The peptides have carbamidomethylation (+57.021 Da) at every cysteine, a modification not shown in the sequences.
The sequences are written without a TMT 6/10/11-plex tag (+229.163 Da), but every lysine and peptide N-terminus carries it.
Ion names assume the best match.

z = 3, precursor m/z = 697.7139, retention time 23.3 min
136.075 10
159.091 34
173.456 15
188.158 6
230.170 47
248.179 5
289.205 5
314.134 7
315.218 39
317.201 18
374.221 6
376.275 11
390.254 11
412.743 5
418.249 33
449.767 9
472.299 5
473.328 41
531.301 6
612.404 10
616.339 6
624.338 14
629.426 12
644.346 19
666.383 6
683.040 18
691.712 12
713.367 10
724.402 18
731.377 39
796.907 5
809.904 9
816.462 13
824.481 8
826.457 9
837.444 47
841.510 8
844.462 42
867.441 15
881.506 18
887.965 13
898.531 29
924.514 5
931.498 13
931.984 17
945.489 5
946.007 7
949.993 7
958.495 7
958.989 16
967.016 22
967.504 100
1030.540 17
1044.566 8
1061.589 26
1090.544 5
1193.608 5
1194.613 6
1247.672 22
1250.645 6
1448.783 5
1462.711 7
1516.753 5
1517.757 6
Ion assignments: 376.28 is y1 +K, 473.33 is y2 +P, 629.43 is y3 +R, 315.22 is y3++, 841.51 is y5 +PD, 898.53 is y6 +G, 449.77 is y6++, 1061.59 is y7 +Y, 531.30 is y7++, 1247.67 is y8 +W, 624.34 is y8++, 724.40 is y10++ +SI, 837.44 is y12++ +PQ(deam), 887.97 is y13++ +T, 317.20 is b1 +S, 418.25 is b2 +T, 644.35 is b4 +PQ(deam), 731.38 is b5 +S, 844.46 is b6 +I, 1030.54 is b7 +W, 1193.61 is b8 +Y, 1462.71 is b11 +GPD, 809.90 is b12++ +R, 612.40 is y3-NH3, 824.48 is y5-NH3, 412.74 is y5-NH3++, 881.51 is y6-NH3, 1044.57 is y7-NH3, 713.37 is b5-H2O, 826.46 is b6-H2O, 289.21 is a1, 390.25 is a2, 816.46 is a6, 691.71 is parent-H2O+++, 314.13 is int. PQ(deam)S, 136.08 is immonium Y, 159.09 is immonium W, 230.17 is tag ion, 1194.61 is b8 M+1
Shortlist:
  STPQ(deam)SIWYGPDRPK, 98%
Modifications: deamidation on Q4
Formula: C90[13C]8H149N21[15N]2O27
Calculated monoisotopic mass: 2090.1202 Da
Mass error: -0.2 ppm
Bonds covered: 11 of 13
Observed mass: 2090.120 Da
Stretches of unproven order: P3-Q4, P10-D11

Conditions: Species: Arabidopsis thaliana. Sample details: material: seedling. Proteins were digested with trypsin. Instrument: Q Exactive; fragmentation: HCD.